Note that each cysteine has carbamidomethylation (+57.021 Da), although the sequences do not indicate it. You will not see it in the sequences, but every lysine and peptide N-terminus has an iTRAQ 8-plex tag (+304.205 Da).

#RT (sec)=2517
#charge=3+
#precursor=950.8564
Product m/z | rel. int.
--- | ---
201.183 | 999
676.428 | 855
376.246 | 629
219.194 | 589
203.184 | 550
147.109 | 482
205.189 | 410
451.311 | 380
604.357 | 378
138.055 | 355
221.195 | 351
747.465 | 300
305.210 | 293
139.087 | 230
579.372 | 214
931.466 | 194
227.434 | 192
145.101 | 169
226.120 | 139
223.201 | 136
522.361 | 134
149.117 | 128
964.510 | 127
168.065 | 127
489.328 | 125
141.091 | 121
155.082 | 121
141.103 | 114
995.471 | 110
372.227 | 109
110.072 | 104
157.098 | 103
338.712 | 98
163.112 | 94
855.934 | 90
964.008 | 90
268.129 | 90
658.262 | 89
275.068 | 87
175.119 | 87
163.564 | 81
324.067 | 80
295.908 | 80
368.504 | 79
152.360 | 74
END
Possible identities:
1. ALDM(+15.99)EDFKTEVSIAPGAK - 99%
PTMs: oxidation on M4
Chemical formula: C105[13C]21H208N29[15N]3O39S
Monoisotopic mass: 2849.5613 Da
Mass error: -4.9 ppm
Explained intensity: 36%
Bonds covered: 9 of 17
Order not fixed by the main ion series: M4-D6, F7-I13
Explained peaks: y1 = 451.31; y2 = 522.36; y3 = 579.37; y4 = 676.43; y4(2+) = 338.71; y5 = 747.47; b1 = 376.25; b2 = 489.33; b3 = 604.36; b6 = 995.47; b6-CH4SO = 931.47; intact tag = 305.21

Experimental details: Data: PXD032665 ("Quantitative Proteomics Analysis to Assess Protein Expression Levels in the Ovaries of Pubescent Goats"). Organism(s): Capra hircus. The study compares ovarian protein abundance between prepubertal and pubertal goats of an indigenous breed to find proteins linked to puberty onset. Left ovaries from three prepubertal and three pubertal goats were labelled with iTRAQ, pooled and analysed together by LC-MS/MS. Sample conditions: strain: Anhui white goat; material: ovary; itraq mix: prepubertal and pubertal ovaries. The proteins were cleaved with trypsin. The instrument was Q Exactive HF.